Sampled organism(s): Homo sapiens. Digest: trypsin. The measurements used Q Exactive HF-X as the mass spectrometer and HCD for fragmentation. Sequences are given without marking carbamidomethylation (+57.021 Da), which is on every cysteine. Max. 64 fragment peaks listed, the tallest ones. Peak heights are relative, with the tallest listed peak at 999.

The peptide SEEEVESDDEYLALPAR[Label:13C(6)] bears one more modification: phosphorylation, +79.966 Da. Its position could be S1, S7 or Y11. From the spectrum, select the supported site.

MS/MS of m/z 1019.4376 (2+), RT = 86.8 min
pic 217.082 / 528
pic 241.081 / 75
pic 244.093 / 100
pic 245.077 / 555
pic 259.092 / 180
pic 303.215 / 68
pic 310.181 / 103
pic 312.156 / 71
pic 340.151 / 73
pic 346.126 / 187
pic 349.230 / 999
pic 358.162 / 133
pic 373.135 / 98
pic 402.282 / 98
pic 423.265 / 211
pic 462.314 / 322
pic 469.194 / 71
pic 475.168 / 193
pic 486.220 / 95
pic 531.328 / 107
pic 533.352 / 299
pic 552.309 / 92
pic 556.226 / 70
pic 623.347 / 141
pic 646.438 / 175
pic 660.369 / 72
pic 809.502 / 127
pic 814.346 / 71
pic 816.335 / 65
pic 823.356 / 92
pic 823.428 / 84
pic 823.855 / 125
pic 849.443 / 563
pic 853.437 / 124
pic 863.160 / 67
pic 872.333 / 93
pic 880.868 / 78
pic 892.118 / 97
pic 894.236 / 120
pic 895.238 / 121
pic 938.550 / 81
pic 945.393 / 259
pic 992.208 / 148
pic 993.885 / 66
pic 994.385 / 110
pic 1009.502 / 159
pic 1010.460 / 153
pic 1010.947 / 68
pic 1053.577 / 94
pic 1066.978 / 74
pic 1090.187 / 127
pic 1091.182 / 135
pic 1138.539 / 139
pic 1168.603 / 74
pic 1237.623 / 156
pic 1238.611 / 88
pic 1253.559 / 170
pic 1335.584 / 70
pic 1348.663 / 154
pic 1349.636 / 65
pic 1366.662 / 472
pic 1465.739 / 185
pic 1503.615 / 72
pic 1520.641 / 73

Localized to S7: SEEEVES[Phospho]DDEYLALPAR[Label:13C(6)]. It is S7, and not Y11, that fits y7 at 809.502, y8 at 938.550 and y9 at 1053.577. Supporting ion data: b2 at 217.082, b3 at 346.126 and b4 at 475.168. Fit: S7, not S1.

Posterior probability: 0.99
What each peak is: b2 = 217.082, internal-EEV-H2O = 340.151, b3 = 346.126, y3 = 349.230, internal-EEV = 358.162, y4 = 462.314, b4 = 475.168, y5 = 533.352, b5-H2O = 556.226, y6 = 646.438, y7 = 809.502, y8 = 938.550, y9 = 1053.577, y10 = 1168.603, y11-H3PO4 = 1237.623, y11 = 1335.584, y12-H3PO4 = 1366.662, y13-H3PO4 = 1465.739